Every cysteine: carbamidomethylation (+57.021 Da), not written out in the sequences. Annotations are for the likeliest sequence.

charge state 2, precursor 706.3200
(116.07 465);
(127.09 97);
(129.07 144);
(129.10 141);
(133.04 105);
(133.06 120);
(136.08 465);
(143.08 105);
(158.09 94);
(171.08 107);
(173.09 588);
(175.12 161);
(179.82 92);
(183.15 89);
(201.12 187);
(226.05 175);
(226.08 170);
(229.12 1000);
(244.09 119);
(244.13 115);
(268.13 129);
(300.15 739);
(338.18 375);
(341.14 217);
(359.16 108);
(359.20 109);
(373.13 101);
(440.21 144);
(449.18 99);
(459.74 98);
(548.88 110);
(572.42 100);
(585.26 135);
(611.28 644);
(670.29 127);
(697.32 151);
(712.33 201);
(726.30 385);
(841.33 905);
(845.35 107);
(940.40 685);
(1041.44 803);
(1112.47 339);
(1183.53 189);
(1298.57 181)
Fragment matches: 175.12 y(1)+, 338.18 y(2)+, 611.28 y(5)+, 726.30 y(6)+, 841.33 y(7)+, 940.40 y(8)+, 1041.44 y(9)+, 1112.47 y(10)+, 1183.53 y(11)+, 1298.57 y(12)+, 229.12 b(2)+, 300.15 b(3)+, 158.09 y(1)-NH3+, 201.12 a(2)+, 697.32 precursor-H2O++, 143.08 int AA, 173.09 int AT, 244.13 int AAT, 359.16 int DAAT, 136.08 Y immonium
Candidate: IDAATVN[Deamidated]DSGEYR
Confidence: 99%
Modified residues: deamidation on N7; Precursor error: -0.6 ppm; Matched intensity: 70%; Bond coverage: 10 of 12; Taxon: Homo sapiens; Neutral mass: 1410.625 Da

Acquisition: Organism of origin: Homo sapiens. Sample conditions: material: urine; clinical group: healthy; extract: protein fraction (ultrafiltration retentate, digested); fraction: fraction 3-5; method: LC-MS/MS, Q Exactive. Fragmentation mode: HCD.